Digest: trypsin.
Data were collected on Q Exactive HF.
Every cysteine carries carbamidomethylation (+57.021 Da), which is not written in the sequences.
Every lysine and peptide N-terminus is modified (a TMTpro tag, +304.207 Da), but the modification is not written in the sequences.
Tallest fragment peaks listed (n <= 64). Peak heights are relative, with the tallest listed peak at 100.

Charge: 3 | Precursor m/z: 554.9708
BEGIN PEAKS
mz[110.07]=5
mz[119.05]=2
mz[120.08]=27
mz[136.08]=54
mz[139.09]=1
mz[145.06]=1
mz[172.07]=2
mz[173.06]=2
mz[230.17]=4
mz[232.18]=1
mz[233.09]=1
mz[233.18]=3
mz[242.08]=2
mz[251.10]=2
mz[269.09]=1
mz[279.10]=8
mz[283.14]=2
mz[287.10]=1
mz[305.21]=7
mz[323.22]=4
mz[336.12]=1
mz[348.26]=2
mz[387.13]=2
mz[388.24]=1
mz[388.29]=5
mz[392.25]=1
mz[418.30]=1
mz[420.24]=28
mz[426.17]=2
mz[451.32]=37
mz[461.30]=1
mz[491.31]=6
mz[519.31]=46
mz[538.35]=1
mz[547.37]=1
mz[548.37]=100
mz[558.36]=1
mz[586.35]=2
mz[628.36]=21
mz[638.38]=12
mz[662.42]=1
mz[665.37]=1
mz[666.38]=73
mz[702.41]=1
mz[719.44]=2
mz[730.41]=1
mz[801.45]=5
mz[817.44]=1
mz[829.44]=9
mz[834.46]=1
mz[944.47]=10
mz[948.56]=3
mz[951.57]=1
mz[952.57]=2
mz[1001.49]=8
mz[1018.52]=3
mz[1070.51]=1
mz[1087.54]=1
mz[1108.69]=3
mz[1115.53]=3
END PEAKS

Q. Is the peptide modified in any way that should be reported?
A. The answer is no.

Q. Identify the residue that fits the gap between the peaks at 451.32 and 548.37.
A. Observed difference: 97.05. Matching residue: proline (P). Residue mass: 97.05.

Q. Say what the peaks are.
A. y1 451.32; y2 548.37; y3 662.42; y4 719.44; y5 834.46; b1 420.24; b2 519.31; b3 666.38; b4 829.44; b5 944.47; b6 1001.49; b7 1115.53; y4-NH3 702.41; y5-NH3 817.44; a1 392.25; a2 491.31; a3 638.38; a4 801.45; a7 1087.54; internal-DG-CO 145.06; internal-GN 172.07; internal-DG 173.06; internal-YD-CO 251.10; internal-YD 279.10; internal-DGN 287.10; internal-YDG 336.12; internal-FYD 426.17; immonium F 120.08; immonium Y 136.08; tag ion 305.21

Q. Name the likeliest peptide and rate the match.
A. DVFYDGNPK, probability 0.99